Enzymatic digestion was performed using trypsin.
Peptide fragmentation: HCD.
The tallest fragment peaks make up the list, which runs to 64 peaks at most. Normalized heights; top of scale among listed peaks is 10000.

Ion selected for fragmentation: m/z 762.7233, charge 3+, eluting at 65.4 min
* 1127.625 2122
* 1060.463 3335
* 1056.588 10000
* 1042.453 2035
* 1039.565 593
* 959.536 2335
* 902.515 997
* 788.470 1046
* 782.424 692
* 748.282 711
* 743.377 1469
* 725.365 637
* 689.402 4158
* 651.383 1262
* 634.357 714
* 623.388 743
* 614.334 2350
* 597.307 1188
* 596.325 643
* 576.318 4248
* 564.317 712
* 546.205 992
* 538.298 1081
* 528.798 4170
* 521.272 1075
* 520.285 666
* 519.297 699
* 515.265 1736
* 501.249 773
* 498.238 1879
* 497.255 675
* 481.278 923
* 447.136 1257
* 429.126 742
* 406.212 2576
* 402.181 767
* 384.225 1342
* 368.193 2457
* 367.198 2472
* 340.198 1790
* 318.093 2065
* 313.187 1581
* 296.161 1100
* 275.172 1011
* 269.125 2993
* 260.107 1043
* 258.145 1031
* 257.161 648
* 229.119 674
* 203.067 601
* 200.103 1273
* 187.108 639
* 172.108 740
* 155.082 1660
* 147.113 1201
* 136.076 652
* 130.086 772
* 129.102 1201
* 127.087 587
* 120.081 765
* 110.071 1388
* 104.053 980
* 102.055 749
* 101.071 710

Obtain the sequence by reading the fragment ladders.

With m/z 762.7233 and charge 3+, the precursor has a neutral mass of 2285.148 Da.

The y series goes from the C-terminus, and its starting value is water plus a proton (19.018):
y1 147.113: +128.095 = K
y2 275.172: +128.059 = Q
y3 406.212: +131.040 = M
y4 519.297: +113.085 = L/I
y5 576.318: +57.021 = G
y6 689.402: +113.084 = L/I
y7 788.470: +99.068 = V
y8 902.515: +114.045 = N
y9 959.536: +57.021 = G
y10 1056.588: +97.052 = P
y11 1127.625: +71.037 = A
Mass difference, last y ion to MH+: 1158.53 = residues left unassigned

b ions in order from the N-terminus, measured from a proton (1.007):
b2 200.103: +199.096 = possibly A + Q
b3 313.187: +113.084 = L/I
b4 384.225: +71.038 = A
b5 515.265: +131.040 = M
b6 614.334: +99.069 = V
b7 743.377: +129.043 = E
b? 1060.463: +317.086 = residues left unassigned

Between the cleavages of b 1060.463 and y 1127.625, by the precursor mass: 99.07 = V

Combined: <199.096>LAMVE<317.086>VAPGNVLGLMQK. These steps give only the mass of each gap. I and L are not distinguished.

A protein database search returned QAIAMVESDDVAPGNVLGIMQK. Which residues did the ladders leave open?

199.096 Da is QA, whose residues add up to 199.096.
317.086 Da is SDD, whose residues add up to 317.086.
Its calculated mass is 2285.140 Da, and the precursor gives 2285.148.

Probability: 0.99
Assigned peaks: 101.071 a1, 102.055 imm E, 104.053 imm M, 127.087 internal PG-CO, 129.102 y1-H2O, 130.086 y1-NH3, 147.113 y1, 155.082 internal PG, 172.108 a2, 200.103 b2, 203.067 internal SD, 229.119 internal VE, 257.161 y2-H2O, 258.145 y2-NH3, 260.107 internal MQ, 269.125 internal PGN, 275.172 y2, 296.161 b3-NH3, 313.187 b3, 318.093 internal SDD, 367.198 b4-NH3, 368.193 internal PGNV, 384.225 b4, 406.212 y3, 447.136 internal ESDD, 481.278 internal PGNVL, 497.255 b5-H2O, 498.238 b5-NH3, 515.265 b5, 519.297 y4, 520.285 y10-NH3^2+, 528.798 y10^2+, 538.298 internal PGNVLG, 564.317 y11^2+, 576.318 y5, 596.325 b6-H2O, 597.307 b6-NH3, 614.334 b6, 689.402 y6, 725.365 b7-H2O, 743.377 b7, 788.470 y7, 902.515 y8, 959.536 y9, 1039.565 y10-NH3, 1042.453 b10-H2O, 1056.588 y10, 1060.463 b10, 1127.625 y11